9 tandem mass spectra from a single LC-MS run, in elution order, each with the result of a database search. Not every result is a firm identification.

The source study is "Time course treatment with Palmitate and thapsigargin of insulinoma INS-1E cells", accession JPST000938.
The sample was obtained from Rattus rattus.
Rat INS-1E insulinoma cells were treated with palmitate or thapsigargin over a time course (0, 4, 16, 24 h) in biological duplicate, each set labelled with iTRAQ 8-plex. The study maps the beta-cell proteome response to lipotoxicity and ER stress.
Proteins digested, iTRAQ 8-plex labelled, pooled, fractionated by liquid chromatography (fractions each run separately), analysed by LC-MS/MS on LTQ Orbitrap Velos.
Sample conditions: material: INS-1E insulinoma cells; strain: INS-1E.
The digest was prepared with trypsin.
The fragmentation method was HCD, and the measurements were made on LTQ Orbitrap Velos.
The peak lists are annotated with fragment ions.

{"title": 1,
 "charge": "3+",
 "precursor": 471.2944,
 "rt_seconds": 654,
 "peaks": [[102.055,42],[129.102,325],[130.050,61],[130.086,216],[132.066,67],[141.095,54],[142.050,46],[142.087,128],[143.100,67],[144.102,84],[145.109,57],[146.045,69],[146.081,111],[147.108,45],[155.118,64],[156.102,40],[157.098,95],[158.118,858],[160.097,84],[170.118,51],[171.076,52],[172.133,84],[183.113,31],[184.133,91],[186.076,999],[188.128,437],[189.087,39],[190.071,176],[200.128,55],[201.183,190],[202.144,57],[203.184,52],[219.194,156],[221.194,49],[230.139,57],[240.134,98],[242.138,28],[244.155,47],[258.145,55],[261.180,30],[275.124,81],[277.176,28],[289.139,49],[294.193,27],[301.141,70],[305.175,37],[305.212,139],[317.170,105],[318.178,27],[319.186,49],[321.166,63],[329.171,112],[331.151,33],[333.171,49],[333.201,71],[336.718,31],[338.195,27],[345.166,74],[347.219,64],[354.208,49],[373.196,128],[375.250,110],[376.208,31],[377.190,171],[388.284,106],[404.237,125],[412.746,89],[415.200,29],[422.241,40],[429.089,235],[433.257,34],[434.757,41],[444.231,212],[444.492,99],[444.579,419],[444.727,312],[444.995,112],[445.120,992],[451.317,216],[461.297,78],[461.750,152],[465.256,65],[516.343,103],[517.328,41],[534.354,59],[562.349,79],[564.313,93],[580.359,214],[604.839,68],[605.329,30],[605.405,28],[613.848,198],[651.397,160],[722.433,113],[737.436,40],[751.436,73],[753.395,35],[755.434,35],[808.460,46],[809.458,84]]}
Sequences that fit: no confident match
Neutral mass: 1410.861 Da

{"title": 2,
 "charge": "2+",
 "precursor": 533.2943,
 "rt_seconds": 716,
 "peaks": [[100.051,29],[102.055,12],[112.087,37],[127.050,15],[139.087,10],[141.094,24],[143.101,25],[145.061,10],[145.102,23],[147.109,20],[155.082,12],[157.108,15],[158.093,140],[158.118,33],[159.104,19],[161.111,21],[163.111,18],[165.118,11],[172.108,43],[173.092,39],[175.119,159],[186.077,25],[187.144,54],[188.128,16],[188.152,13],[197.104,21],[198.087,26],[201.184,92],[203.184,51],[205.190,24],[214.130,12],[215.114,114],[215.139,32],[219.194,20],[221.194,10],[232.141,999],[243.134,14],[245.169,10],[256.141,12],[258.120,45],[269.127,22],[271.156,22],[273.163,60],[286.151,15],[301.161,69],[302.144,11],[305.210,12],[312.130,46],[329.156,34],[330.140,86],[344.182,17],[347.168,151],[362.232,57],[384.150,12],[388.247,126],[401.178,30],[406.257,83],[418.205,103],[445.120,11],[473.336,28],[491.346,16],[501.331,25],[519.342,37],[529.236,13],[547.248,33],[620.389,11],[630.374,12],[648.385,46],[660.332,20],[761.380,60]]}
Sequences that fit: none found
Neutral mass: 1064.574 Da

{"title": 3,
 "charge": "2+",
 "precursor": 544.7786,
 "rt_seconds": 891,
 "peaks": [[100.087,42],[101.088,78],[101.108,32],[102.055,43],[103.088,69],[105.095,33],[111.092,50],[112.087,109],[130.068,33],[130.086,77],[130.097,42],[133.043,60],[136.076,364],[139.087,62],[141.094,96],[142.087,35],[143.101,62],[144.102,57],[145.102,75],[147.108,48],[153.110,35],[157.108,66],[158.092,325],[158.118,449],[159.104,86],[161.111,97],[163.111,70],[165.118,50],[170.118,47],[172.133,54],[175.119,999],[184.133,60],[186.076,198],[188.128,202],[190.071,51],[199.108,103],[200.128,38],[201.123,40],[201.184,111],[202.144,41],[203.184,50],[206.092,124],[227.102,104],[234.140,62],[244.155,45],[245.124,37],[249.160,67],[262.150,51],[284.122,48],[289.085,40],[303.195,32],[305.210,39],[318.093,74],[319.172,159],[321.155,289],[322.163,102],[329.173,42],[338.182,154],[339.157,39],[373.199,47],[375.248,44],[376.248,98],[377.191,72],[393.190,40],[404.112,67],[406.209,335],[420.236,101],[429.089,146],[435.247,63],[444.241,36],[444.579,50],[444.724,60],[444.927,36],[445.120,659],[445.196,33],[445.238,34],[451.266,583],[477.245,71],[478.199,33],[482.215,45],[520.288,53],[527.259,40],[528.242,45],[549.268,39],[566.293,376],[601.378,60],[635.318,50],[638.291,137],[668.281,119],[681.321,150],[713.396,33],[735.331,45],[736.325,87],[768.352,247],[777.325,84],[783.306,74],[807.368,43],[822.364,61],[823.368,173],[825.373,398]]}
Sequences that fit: no peptide assigned
Neutral mass: 1087.543 Da

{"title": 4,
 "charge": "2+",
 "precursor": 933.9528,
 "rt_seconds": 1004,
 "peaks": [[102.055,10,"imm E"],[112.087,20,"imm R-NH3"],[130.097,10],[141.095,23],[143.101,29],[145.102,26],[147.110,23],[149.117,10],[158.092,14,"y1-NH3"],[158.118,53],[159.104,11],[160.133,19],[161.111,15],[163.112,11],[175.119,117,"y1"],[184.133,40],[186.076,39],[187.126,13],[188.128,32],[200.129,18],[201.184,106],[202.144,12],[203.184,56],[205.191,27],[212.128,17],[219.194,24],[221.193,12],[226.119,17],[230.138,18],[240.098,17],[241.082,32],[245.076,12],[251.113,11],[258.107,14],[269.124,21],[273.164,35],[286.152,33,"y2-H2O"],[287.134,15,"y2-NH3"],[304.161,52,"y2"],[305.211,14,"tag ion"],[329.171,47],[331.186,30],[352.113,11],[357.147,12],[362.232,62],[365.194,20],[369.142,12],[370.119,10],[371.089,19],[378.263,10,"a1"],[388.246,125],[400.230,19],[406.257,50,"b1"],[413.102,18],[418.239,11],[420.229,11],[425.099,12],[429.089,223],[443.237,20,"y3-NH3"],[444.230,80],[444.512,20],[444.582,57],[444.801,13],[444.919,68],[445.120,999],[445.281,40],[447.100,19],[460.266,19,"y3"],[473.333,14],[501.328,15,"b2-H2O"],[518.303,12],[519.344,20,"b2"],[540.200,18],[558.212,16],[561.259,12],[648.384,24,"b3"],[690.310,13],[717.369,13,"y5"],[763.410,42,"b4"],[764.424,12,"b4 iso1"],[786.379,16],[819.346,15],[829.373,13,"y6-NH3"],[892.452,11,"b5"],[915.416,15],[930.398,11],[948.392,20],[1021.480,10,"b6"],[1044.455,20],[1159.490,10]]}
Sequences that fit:
1. (+304.21)-TLEDEEEQERER	90%
Chemical formula: C68[13C]7H123N22[15N]O32; Neutral mass: 1865.891 Da

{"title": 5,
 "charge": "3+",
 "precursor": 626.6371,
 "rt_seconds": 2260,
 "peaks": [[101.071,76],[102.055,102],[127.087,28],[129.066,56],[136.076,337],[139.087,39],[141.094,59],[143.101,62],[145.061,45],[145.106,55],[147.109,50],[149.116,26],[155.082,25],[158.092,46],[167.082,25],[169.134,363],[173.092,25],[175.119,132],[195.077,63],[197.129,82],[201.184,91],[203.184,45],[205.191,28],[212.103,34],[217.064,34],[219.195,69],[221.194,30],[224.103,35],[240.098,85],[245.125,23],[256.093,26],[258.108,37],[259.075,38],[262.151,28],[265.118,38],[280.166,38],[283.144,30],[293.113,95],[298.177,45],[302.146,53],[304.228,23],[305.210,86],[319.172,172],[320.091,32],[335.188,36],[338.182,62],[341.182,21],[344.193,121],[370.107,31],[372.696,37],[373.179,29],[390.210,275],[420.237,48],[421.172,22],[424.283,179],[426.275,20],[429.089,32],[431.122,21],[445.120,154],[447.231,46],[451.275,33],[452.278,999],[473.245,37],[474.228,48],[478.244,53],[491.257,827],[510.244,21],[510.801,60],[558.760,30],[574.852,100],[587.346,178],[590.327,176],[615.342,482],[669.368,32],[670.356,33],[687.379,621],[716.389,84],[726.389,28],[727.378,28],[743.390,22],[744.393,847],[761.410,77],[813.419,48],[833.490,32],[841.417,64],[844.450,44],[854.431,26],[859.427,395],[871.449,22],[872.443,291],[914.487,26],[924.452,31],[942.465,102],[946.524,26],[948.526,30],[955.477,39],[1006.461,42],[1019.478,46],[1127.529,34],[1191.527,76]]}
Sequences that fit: no confident match
Neutral mass: 1876.889 Da

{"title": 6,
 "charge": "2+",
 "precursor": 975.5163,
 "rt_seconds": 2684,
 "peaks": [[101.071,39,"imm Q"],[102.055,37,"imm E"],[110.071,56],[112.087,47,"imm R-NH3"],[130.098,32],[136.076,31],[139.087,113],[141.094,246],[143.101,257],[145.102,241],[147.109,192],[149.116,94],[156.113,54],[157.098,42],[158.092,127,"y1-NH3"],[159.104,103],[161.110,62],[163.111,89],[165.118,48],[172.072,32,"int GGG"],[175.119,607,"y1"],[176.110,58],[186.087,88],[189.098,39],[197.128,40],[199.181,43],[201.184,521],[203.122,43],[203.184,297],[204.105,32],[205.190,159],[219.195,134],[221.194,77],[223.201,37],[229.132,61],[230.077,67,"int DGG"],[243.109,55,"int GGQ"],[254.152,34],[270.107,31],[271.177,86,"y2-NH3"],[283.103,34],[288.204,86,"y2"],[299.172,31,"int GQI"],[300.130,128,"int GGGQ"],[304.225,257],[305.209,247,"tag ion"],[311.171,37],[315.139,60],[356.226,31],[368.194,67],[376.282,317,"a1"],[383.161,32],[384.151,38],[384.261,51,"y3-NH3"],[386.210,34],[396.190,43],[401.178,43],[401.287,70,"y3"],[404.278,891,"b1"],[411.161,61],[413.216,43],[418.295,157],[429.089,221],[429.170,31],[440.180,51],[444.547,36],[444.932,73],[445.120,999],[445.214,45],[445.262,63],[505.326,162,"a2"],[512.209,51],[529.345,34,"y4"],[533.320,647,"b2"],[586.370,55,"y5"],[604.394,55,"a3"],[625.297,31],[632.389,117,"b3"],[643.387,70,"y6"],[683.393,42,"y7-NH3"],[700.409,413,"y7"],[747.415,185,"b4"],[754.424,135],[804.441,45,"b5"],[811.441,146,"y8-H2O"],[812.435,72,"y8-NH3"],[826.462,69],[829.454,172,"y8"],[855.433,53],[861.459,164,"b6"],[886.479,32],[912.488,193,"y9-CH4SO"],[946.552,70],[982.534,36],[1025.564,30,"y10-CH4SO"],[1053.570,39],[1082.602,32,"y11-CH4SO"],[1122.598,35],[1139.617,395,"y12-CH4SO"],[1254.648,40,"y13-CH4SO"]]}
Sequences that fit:
1. (+304.21)-VEVDGGIM(+15.99)EGGGQILR	99%
Chemical formula: C75[13C]7H140N23[15N]O28S; Neutral mass: 1949.018 Da

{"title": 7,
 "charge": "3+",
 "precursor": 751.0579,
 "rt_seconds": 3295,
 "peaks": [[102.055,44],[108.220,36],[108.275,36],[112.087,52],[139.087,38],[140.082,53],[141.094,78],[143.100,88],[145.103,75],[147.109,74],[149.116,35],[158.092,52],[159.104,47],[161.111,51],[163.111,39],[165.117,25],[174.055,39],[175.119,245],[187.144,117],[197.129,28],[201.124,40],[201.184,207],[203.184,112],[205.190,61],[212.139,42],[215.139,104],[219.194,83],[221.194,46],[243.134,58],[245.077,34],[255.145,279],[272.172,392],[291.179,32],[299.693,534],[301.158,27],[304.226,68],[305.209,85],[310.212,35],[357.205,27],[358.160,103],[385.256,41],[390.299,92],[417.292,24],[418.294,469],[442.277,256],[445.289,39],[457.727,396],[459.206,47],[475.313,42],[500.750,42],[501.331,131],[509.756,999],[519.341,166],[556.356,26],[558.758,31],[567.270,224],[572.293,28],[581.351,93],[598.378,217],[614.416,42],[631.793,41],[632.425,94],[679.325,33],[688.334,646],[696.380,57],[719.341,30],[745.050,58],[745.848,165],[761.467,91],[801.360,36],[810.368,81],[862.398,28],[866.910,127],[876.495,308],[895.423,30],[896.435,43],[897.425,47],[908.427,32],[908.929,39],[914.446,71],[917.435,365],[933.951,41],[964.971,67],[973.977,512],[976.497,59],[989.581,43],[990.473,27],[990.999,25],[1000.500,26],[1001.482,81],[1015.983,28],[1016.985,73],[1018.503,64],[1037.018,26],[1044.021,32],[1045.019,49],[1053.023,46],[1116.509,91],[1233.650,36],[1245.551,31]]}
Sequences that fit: unidentified
Neutral mass: 2250.152 Da

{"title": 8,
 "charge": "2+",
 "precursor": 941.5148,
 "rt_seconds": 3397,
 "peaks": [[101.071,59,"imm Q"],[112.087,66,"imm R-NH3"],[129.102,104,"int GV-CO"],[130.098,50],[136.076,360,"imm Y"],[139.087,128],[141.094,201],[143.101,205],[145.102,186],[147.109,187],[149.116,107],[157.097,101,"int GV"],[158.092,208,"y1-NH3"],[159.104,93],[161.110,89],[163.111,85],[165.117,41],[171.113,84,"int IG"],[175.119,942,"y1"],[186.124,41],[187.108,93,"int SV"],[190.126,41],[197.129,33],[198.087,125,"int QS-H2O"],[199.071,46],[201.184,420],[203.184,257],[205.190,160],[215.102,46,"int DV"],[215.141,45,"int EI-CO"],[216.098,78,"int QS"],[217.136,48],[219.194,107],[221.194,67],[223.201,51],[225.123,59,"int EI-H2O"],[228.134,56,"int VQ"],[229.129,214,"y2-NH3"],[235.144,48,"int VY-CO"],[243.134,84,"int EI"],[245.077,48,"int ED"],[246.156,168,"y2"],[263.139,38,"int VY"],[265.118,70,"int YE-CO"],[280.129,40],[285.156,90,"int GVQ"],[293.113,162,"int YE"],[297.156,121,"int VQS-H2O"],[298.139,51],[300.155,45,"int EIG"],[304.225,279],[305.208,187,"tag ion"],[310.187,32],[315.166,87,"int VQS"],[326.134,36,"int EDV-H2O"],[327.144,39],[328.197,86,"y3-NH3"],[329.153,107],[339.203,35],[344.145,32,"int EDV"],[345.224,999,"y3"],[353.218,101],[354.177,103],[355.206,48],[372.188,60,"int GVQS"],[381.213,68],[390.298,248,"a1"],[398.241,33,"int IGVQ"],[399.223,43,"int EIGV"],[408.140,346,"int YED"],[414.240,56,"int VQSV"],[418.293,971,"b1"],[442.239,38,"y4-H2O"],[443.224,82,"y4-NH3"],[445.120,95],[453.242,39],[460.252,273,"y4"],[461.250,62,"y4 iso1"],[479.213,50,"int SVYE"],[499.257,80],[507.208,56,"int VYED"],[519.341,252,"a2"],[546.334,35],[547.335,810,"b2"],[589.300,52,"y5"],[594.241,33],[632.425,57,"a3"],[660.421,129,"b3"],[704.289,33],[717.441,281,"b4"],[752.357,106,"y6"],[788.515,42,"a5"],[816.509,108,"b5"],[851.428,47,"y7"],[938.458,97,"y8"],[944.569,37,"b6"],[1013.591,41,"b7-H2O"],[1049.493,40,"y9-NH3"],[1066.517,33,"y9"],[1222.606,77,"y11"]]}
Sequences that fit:
1. (+304.21)-LEIGVQSVYEDVAR	99%
Chemical formula: C76[13C]7H136N21[15N]O27; Neutral mass: 1881.015 Da

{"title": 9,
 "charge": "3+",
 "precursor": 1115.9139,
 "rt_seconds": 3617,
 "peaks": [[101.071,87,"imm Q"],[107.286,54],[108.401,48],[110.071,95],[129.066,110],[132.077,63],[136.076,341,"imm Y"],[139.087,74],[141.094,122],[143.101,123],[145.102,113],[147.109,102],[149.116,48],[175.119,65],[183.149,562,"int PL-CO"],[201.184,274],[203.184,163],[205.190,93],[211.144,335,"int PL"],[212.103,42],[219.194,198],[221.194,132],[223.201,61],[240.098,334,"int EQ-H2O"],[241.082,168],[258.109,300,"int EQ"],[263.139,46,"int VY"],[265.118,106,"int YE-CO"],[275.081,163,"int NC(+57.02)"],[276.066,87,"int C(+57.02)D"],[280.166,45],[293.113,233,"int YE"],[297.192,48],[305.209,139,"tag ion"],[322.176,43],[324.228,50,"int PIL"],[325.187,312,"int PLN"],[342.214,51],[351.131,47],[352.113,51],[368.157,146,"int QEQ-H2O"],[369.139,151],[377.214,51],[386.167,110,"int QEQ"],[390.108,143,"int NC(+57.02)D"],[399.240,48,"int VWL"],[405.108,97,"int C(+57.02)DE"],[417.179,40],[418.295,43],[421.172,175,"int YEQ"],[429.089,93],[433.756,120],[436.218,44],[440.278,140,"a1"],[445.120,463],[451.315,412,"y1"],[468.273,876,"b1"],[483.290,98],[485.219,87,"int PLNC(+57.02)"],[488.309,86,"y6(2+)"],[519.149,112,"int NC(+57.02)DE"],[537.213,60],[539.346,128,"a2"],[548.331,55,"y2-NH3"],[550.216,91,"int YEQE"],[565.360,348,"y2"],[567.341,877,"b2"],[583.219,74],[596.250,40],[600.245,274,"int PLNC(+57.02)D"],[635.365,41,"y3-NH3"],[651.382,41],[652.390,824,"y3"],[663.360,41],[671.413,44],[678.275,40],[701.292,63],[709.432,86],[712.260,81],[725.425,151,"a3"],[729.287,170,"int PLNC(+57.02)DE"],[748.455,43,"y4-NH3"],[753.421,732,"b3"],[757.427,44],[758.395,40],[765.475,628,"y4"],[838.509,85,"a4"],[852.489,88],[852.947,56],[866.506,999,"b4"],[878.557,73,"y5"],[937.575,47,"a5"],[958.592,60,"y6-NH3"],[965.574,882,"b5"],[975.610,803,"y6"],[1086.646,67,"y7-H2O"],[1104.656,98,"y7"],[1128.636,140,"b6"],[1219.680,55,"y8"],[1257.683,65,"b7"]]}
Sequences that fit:
1. (+304.21)-YVWLVYEQEQPLNC(+57.02)DEPILSNK(+304.21)	99%
Chemical formula: C138[13C]14H233N35[15N]2O45S; Neutral mass: 3344.720 Da